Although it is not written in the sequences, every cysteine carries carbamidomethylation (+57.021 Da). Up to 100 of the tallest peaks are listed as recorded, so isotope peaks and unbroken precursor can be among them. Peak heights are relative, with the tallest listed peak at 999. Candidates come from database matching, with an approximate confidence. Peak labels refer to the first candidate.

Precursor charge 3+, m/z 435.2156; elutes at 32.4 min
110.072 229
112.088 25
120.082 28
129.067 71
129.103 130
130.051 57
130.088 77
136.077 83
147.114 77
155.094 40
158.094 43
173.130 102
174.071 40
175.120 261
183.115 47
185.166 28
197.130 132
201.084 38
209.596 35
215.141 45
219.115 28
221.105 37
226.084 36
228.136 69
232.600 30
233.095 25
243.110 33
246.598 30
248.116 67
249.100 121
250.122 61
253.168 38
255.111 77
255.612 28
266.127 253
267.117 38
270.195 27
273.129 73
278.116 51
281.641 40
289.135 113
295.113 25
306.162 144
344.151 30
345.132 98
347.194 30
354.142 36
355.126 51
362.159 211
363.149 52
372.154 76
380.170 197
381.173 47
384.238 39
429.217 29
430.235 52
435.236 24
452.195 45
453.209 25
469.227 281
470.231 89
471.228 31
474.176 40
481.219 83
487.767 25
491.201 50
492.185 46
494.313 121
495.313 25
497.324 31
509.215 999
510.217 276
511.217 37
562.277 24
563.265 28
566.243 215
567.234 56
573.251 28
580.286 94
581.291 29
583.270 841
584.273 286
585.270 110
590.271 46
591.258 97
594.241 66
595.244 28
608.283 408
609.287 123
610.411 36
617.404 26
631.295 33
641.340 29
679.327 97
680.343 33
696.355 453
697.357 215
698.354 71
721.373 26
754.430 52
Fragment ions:
- imm(H), 110.07
- imm(R-NH3), 112.09
- imm(Y), 136.08
- y1-NH3, 158.09
- y1, 175.12
- int. IN, 228.14
- int. QN, 243.11
- b4-NH3++, 246.60
- b2-H2O, 248.12
- b2-NH3, 249.10
- int. NY-CO, 250.12
- b4++, 255.11
- b4++ iso1, 255.61
- b2, 266.13
- int. YM-CO, 267.12
- int. NY, 278.12
- y2-NH3, 289.14
- int. YM, 295.11
- y2, 306.16
- int. QNE-H2O, 354.14
- b3-H2O, 362.16
- int. QNE, 372.15
- b3, 380.17
- b3 iso1, 381.17
- y3-NH3, 452.20
- y3, 469.23
- y3 iso1, 470.23
- a4, 481.22
- b4-H2O, 491.20
- b4-NH3, 492.19
- b4, 509.22
- b4 iso1, 510.22
- b4 iso2, 511.22
- y4-NH3, 566.24
- a5, 580.29
- a5 iso1, 581.29
- y4, 583.27
- y4 iso1, 584.27
- b5-H2O, 590.27
- b5-NH3, 591.26
- b5, 608.28
- b5 iso1, 609.29
- y5-NH3, 679.33
- y5, 696.36
- y5 iso1, 697.36
- y5 iso2, 698.35
- b6, 721.37
Match: HQNEVINYMR - secure, 99%
Mods: none
Mass error: +8.5 ppm
Backbone bonds with an ion: 8 of 9
Protein match: Leucine zipper transcription factor-like protein 1 (LZTFL1, Q9NQ48)
Position in protein: 10-19
Taxon: Homo sapiens
Neutral mass: 1302.625 Da
Order not fixed by the main ion series: H1-Q2

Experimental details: Taxon: Homo sapiens. The experiment used HCD for fragmentation.